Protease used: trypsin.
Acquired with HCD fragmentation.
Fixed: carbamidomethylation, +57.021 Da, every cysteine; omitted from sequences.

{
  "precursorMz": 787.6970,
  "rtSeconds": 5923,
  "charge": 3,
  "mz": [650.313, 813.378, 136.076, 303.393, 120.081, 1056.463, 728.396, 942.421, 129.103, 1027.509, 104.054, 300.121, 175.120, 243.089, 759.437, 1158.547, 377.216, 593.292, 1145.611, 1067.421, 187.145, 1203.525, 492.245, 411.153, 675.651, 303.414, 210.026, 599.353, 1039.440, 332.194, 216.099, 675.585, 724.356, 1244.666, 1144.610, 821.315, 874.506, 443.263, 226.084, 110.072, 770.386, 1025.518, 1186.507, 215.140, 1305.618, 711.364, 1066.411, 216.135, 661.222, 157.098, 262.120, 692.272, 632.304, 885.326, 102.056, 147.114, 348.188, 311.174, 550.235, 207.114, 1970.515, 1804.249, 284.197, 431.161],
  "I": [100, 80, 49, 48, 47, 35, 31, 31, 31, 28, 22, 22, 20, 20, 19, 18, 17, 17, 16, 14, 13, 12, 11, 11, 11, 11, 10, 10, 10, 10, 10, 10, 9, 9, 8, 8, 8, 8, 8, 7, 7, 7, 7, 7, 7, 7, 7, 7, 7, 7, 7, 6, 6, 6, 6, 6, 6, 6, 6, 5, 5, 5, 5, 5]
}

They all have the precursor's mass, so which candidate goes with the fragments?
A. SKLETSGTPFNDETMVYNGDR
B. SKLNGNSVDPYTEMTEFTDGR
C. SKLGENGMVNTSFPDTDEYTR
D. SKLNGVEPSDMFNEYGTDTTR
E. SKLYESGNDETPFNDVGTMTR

D fits best. Matched b and y ions per candidate: 2 for A, 4 for B, 2 for C, 16 for D and 2 for E.

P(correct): 0.99
Fragment ions:
ion	m/z
y1	175.120
y3	377.216
y4	492.245
y5	593.292
y6	650.313
y7	813.378
y8	942.421
y9	1056.463
y10	1203.525
b2	216.135
b4	443.263
b6	599.353
b7	728.396
b10	1027.509
b11	1158.547
b12	1305.618
y6-H2O	632.304
y9-NH3	1039.440
y10-NH3	1186.507
b7-NH3	711.364
internal GV-CO	129.103
internal GV	157.098
internal FN	262.120
internal PSD	300.121
internal PSDM	431.161
internal PSDMFN	692.272
imm E	102.056
imm M	104.054
imm F	120.081
imm Y	136.076